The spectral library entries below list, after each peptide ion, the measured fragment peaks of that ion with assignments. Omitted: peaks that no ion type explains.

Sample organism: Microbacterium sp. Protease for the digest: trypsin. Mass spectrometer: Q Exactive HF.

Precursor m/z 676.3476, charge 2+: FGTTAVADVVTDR
120.08=677 = imm F
143.12=46 = int(AV-CO)
159.08=116 = int(GT)
171.11=51 = int(AV)
173.09=93 = int(TA)
175.12=538 = y1
177.10=97 = a2
185.09=219 = int(TT-H2O)
203.10=35 = int(TT)
205.10=326 = b2
254.15=26 = int(TAV-H2O)
256.13=143 = int(TTA-H2O)
272.16=33 = int(TAV)
274.14=35 = int(TTA)
286.14=36 = int(VAD)
288.13=152 = b3-H2O
306.15=160 = b3
331.16=86 = int(GTTA)
374.17=43 = y3-NH3
389.18=160 = b4-H2O
391.19=105 = y3
460.22=182 = b5-H2O
478.23=47 = b5
490.26=147 = y4
559.28=48 = b6-H2O
589.33=399 = y5
704.36=364 = y6
775.39=1000 = y7
874.46=823 = y8
945.50=595 = y9
1046.54=278 = y10
1147.58=90 = y11
1204.61=94 = y12
How sure: near certain, 99%

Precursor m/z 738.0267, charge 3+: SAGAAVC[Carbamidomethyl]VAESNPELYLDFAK
159.08=541 = b2
171.11=150 = int(AV)
199.11=462 = int(PE-CO)
200.10=140 = int(AGA)
201.09=349 = int(AE)
216.10=770 = b3
218.15=116 = y2
227.10=953 = int(PE)
232.11=322 = y4-NH3++
259.14=131 = a4
260.11=486 = int(VC[Carbamidomethyl])
269.13=232 = b4-H2O
271.14=79 = int(AGAA)
277.15=80 = int(LY)
287.14=306 = b4
300.16=97 = int(VAE)
331.14=295 = int(AVC[Carbamidomethyl])
340.16=350 = b5-H2O
358.17=321 = b5
365.22=336 = y3
392.18=111 = int(YLD)
439.23=131 = b6-H2O
457.24=262 = b6
460.19=139 = int(C[Carbamidomethyl]VAE)
480.25=489 = y4
503.25=73 = int(PELY)
593.33=375 = y5
617.27=80 = b7
716.34=90 = b8
756.39=685 = y6
769.36=81 = b9-H2O
869.48=606 = y7
980.52=114 = y8-H2O
985.44=93 = b11-H2O
998.52=130 = y8
1095.57=1000 = y9
How sure: near certain, 99%

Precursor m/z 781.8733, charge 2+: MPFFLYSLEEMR
120.08=474 = imm F
136.08=27 = imm Y
158.09=37 = y1-NH3
175.12=152 = y1
183.11=24 = int(SL-H2O)
201.11=196 = a2
201.12=44 = int(SL)
217.13=399 = int(PF-CO)
229.10=135 = b2
233.16=36 = int(FL-CO)
243.13=67 = int(LE)
245.13=486 = int(PF)
261.16=42 = int(FL)
267.15=121 = int(FF-CO)
289.13=26 = y2-NH3
295.14=124 = int(FF)
306.16=249 = y2
330.17=27 = int(SLE)
358.16=97 = b3-H2O
376.17=581 = b3
392.20=506 = int(PFF)
408.23=26 = int(FFL)
435.20=100 = y3
495.24=133 = a4
505.28=145 = int(PFFL)
523.24=124 = b4
564.24=93 = y4
608.33=51 = a5
636.32=32 = b5
668.35=45 = int(PFFLY)
677.33=107 = y5
764.36=482 = y6
909.41=34 = y7-H2O
910.40=23 = y7-NH3
927.43=1000 = y7
1022.50=24 = y8-H2O
1040.51=779 = y8
1187.58=773 = y9
1334.65=494 = y10
1431.70=169 = y11
How sure: near certain, 99%

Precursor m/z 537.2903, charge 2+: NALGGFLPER
84.04=47 = imm E-H2O
86.10=896 = imm L/I
87.06=87 = a1
102.06=16 = imm E
112.09=16 = imm R-NH3
115.05=49 = int(GG)
120.08=139 = imm F
143.12=17 = int(LG-CO)
158.09=730 = a2
169.06=15 = b2-NH3
171.11=28 = int(LG)
175.12=199 = y1
186.09=597 = b2
227.10=23 = int(PE)
262.12=42 = int(GGF)
281.16=102 = b3-H2O
282.15=96 = b3-NH3
299.17=251 = b3
384.19=146 = y3-NH3
401.21=164 = y3
514.30=70 = y4
661.37=68 = y5
718.39=208 = y6
775.41=1000 = y7
888.49=398 = y8
How sure: near certain, 99%

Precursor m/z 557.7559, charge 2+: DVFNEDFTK
84.08=101 = imm K-NH3
88.04=53 = a1
120.08=574 = imm F
129.10=74 = y1-H2O
130.09=25 = y1-NH3
147.11=51 = y1
187.11=1000 = a2
215.10=145 = b2
230.15=18 = y2-H2O
244.09=26 = int(NE)
248.16=73 = y2
262.12=49 = int(FN)
359.12=43 = int(NED)
395.23=88 = y3
506.19=40 = int(FNED)
510.26=68 = y4
621.29=24 = y5-H2O
639.30=61 = y5
736.31=35 = y6-NH3
753.34=150 = y6
900.41=244 = y7
How sure: near certain, 99%

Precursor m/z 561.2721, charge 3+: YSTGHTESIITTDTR
136.08=740 = imm Y
158.09=51 = y1-NH3
175.12=127 = y1
187.14=31 = int(IT-CO)
215.14=70 = int(IT)
223.11=121 = a2
239.11=20 = int(HT)
251.10=57 = b2
259.14=28 = y2-NH3
276.17=1000 = y2
296.13=29 = int(TGH)
374.17=20 = y3-NH3
391.20=91 = y3
492.24=198 = y4
518.24=27 = a5
546.23=19 = b5
593.29=762 = y5
706.37=295 = y6
758.31=35 = b7-H2O
776.32=30 = b7
845.34=165 = b8-H2O
863.36=212 = b8
906.48=22 = y8
958.43=254 = b9-H2O
976.43=157 = b9
1035.54=24 = y9
1136.58=32 = y10
How sure: near certain, 99%